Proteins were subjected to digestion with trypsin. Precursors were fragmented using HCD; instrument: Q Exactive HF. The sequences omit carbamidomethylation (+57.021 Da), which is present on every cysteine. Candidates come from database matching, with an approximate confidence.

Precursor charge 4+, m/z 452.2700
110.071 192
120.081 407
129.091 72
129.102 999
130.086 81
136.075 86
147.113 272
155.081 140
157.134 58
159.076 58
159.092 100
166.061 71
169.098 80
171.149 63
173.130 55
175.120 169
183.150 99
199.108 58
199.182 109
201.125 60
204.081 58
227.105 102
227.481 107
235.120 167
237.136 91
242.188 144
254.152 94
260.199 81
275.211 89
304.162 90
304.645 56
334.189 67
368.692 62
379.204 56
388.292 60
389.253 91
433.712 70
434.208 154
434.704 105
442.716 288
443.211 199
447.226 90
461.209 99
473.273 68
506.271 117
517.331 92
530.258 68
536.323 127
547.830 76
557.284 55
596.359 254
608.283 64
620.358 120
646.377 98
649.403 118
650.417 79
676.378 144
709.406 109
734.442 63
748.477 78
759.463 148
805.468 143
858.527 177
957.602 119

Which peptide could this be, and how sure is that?
LKFPEPHVVLEELKK (prob. 0.99)

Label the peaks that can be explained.
* 147.113 = y1
* 275.211 = y2
* 388.292 = y3
* 517.331 = y4
* 646.377 = y5
* 759.463 = y6
* 858.527 = y7
* 957.602 = y8
* 547.830 = y9++
* 596.359 = y10++
* 709.406 = y12++
* 473.273 = y12+++
* 242.188 = b2
* 389.253 = b3
* 129.102 = y1-H2O
* 130.086 = y1-NH3
* 334.189 = internal-PHV
* 110.071 = H immonium
* 120.081 = F immonium